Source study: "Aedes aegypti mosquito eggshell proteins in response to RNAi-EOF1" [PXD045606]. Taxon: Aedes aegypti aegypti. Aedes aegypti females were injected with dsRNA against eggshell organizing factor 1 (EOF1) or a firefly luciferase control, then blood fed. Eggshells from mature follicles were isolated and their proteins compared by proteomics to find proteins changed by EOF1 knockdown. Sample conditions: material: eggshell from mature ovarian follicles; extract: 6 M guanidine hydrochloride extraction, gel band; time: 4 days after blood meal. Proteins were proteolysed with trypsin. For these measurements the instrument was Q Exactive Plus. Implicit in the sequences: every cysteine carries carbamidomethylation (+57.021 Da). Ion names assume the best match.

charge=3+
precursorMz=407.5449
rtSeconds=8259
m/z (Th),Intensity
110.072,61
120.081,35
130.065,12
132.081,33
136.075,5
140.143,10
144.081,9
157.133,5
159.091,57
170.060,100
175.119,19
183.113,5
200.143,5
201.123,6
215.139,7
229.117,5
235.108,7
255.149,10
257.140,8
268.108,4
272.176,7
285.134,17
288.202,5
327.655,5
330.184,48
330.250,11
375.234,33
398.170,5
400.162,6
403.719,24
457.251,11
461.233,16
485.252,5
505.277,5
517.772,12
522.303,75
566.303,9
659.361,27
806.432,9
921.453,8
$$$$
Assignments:
175.119  y1 +R
288.202  y2 +L
375.234  y3 +S
522.303  y4 +F
659.361  y5 +H
330.184  y5 2+
806.432  y6 +F
403.719  y6 2+
921.453  y7 +D
461.233  y7 2+
517.772  y8 2+ +L
505.277  y4-NH3
272.176  a2
183.113  internal SL-H2O
201.123  internal SL
229.117  internal LD
235.108  internal FS
257.140  internal FH-CO
285.134  internal FH
400.162  internal DFH
485.252  internal HFSL
110.072  immonium H
120.081  immonium F
159.091  immonium W
Proposed peptide: WLDFHFSLR
Confidence in the match: 99%
Mods: none | Elemental formula: C60H81N15O13 | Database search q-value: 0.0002 | Protein: Uncharacterized protein (110678777, A0A6I8U4P4) | Location: 213-221